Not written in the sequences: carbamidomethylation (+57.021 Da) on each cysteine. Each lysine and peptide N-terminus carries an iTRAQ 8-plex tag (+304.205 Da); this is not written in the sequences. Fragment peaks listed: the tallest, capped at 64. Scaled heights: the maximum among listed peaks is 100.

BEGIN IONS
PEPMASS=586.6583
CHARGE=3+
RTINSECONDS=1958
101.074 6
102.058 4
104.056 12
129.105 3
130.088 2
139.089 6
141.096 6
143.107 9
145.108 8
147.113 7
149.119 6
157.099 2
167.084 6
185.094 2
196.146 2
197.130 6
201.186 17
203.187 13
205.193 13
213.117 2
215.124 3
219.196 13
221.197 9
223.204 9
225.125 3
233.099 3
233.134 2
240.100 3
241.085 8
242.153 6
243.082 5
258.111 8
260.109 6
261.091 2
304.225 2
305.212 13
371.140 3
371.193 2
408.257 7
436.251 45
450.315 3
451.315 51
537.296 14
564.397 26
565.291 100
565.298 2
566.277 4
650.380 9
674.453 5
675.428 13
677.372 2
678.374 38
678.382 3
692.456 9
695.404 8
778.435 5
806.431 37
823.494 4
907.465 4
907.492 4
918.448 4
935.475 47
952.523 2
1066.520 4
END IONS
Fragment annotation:
ion	m/z
y1+ +K	451.315
y2+ +L	564.397
y3+ +Q	692.456
y4+ +M	823.494
b1+ +M	436.251
b2+ +E	565.298
b3+ +L	678.382
b4+ +Q	806.431
b5+ +E	935.475
b6+ +M	1066.520
y3-NH3+	675.428
b5-NH3+	918.448
a1+	408.257
a2+	537.296
a3+	650.380
a4+	778.435
int EM	261.091
int ELQ	371.193
whole tag	305.212
Candidate: MELQEMQLK [0.50]; or MEIQEMQLK [0.50]
Leucine and isoleucine cannot be told apart here.

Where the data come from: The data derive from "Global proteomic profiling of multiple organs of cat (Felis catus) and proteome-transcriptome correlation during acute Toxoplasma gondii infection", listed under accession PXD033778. organism=Felis catus. The sample: time: 7 days post-infection. The enzyme used for digestion was trypsin. MS instrument: TripleTOF 5600.